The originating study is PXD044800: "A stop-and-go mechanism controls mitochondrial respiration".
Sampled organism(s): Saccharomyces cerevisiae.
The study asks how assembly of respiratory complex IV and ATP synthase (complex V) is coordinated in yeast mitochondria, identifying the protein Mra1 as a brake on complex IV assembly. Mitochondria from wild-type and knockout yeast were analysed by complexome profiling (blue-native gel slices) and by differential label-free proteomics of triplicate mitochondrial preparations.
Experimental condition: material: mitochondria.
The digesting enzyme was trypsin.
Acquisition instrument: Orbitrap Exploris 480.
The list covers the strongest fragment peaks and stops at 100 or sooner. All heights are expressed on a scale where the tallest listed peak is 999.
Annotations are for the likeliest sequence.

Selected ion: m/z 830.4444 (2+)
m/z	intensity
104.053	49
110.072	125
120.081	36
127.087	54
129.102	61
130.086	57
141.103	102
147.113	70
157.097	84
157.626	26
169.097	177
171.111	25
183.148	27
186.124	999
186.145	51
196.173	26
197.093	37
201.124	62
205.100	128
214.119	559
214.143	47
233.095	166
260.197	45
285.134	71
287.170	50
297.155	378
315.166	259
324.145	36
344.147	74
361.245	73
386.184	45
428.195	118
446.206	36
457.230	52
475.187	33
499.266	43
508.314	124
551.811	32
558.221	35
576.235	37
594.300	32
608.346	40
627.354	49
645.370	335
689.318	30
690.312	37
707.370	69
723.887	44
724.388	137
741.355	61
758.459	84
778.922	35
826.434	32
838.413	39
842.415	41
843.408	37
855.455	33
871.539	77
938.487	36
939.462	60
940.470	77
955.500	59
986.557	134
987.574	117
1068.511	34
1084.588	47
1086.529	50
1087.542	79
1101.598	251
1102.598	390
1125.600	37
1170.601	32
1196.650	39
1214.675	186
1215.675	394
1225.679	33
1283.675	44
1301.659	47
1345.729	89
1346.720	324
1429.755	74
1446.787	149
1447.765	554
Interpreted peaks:
ion	m/z
y1 +K	147.113
y2 +L	260.197
y3 +T	361.245
y4 +F	508.314
y5 +H	645.370
y6 +I	758.459
y7 +L	871.539
y8 +D	986.557
y9 +D	1101.598
y10 +I	1214.675
y11 +M	1345.729
y12++ +T	723.887
b2 +NV	214.119
b3 +T	315.166
b4 +M	446.206
y1-H2O	129.102
y1-NH3	130.086
y5-H2O	627.354
y12-NH3	1429.755
b2-NH3	197.093
b3-H2O	297.155
b4-H2O	428.195
a2	186.124
a3	287.170
VT internal	201.124
TM-CO internal	205.100
TM internal	233.095
HF internal	285.134
IDD internal	344.147
HFT internal	386.184
IDDL internal	457.230
MIDD internal	475.187
IHFT internal	499.266
imm M	104.053
imm H	110.072
imm F	120.081
Best match: NVTMIDDLIHFTLK, probability 99%
Modifications: none | Calculated monoisotopic mass: 1658.8702 Da | Mass error: +2.4 ppm | Explained intensity: 56% | Cleavages seen: 12 of 13 | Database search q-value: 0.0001 | From protein: Cytochrome b-c1 complex subunit 1, mitochondrial (COR1, P07256) | Precursor neutral mass: 1658.874 Da | Order taken from the database: N1-V2